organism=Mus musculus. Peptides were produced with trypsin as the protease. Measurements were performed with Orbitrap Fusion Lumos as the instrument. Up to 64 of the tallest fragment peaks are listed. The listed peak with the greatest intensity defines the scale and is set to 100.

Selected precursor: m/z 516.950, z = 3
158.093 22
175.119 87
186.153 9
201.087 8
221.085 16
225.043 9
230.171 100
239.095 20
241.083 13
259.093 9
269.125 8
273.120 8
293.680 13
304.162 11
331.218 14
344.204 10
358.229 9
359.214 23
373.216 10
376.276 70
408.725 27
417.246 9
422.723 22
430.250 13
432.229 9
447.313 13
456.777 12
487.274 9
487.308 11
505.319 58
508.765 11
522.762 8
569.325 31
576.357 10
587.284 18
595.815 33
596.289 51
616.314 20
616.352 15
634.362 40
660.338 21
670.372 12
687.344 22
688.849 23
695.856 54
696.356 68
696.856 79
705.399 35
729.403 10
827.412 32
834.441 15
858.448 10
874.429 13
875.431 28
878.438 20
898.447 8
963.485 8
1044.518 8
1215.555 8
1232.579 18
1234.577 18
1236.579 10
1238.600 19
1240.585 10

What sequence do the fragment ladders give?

With m/z 516.950 and charge 3+, the precursor has a neutral mass of 1547.828 Da.

y ions, from the C-terminus, starting at water plus a proton (19.018):
y1 376.276: +357.258 = K(+229.16)
y2 505.319: +129.043 = E
y3 634.362: +129.043 = E
y4 705.399: +71.037 = A
y5 834.441: +129.042 = E
y6 963.485: +129.044 = E
Intact peptide (MH+) less the final y ion: 585.35 = a gap that this step does not resolve

Starting from a proton (1.007), the b series reads from the N-terminus:
b1 359.214: +358.207 = E with the terminal +229.16
b2 430.250: +71.036 = A
b(n) 1044.518: +614.268 = a gap that this step does not resolve
Step from the last b ion to MH+ less water: 486.31 = a mass that would fit E + K(+229.16)

Given the precursor mass, the b ion at 430.250 and the y ion at 963.485 break bonds that are 156.11 apart: R

The sequence assigned to this spectrum is [+229.1629]-EAREEAEEK[+229.1629], and its computed mass is 1547.820 Da.

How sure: 99%
Fragment assignments: 230.17 (intact tag), 293.68 (b3(2+)), 331.22 (a1), 359.21 (b1), 376.28 (y1), 422.72 (b5(2+)), 430.25 (b2), 487.31 (y2-18), 505.32 (y2), 522.76 (b7(2+)), 569.33 (b3-17), 587.28 (b8(2+)), 595.82 (y8(2+)), 616.35 (y3-18), 634.36 (y3), 705.40 (y4), 827.41 (b5-17), 834.44 (y5), 898.45 (b6-17), 963.49 (y6), 1044.52 (b7)